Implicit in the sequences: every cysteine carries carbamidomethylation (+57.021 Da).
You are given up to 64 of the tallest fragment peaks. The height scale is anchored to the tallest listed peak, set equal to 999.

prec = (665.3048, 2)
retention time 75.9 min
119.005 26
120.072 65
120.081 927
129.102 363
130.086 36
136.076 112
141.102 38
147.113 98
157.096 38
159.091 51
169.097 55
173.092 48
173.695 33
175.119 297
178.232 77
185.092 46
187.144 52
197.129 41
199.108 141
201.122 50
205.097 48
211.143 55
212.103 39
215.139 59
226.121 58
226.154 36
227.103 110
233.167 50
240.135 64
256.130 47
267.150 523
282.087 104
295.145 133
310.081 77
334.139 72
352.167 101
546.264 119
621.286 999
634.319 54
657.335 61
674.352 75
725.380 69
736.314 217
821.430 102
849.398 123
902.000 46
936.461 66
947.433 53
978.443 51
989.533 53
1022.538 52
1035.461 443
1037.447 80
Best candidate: FFGEIDPSMMR (confidence 0.99)
Modifications: none
Theoretical neutral mass: 1328.5893 Da
Mass error: +4.3 ppm
Share of listed intensity explained: 59%
Cleavages seen: 6 of 10
Protein match: Voltage-dependent calcium channel subunit alpha-2/delta-1 (Cacna2d1, O08532)
Position in protein: 874-884
Protein's organism: Mus musculus
Identified fragments:
imm. F	120.081
int. PS-CO	157.096
y1	175.119
int. PS	185.092
int. FG	205.097
a2	267.150
b2	295.145
int. FGE	334.139
b3	352.167
y5	621.286
y6	736.314
y7	849.398
y8	978.443
y9	1035.461

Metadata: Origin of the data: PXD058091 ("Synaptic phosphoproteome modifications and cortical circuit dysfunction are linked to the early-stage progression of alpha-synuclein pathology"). Species of origin: Mus musculus. The peptides result from digestion with trypsin. Instrument: Orbitrap Fusion Lumos (fragmentation by HCD).